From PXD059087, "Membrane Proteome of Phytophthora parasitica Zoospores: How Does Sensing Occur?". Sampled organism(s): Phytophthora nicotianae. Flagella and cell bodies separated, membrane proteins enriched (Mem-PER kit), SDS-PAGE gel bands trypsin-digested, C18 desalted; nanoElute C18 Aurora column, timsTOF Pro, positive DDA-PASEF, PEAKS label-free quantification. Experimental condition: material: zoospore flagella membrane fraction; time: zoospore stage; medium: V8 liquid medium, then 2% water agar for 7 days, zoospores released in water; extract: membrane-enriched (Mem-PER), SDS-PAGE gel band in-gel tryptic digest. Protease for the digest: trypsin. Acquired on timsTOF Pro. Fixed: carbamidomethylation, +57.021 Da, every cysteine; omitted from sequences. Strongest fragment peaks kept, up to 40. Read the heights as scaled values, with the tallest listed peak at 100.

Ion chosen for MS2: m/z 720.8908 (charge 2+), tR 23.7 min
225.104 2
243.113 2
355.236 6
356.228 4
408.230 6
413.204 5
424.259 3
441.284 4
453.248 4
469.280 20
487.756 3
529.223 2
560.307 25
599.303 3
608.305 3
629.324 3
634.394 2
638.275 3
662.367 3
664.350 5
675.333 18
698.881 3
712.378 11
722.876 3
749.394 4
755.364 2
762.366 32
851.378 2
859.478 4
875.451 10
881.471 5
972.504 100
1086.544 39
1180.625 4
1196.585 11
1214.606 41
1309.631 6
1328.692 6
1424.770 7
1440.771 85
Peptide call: LLQNPLSDPSSAAK
How sure: 0.99
Calculated mass: 1439.7620 Da; Precursor error: +3.5 ppm; Matched intensity: 84%
Peak annotations: [(972.50, "y10+"), (1440.77, "parent+"), (1214.61, "y12+"), (1086.54, "y11+"), (762.37, "y8+"), (560.31, "y6+"), (469.28, "b4+"), (675.33, "y7+"), (1196.59, "y12-H2O+"), (712.38, "parent-NH3++"), (875.45, "y9+"), (355.24, "b3+"), (413.20, "int(PLSD)"), (881.47, "b8+"), (664.35, "y13++"), (441.28, "a4+"), (453.25, "int(LQNP)")]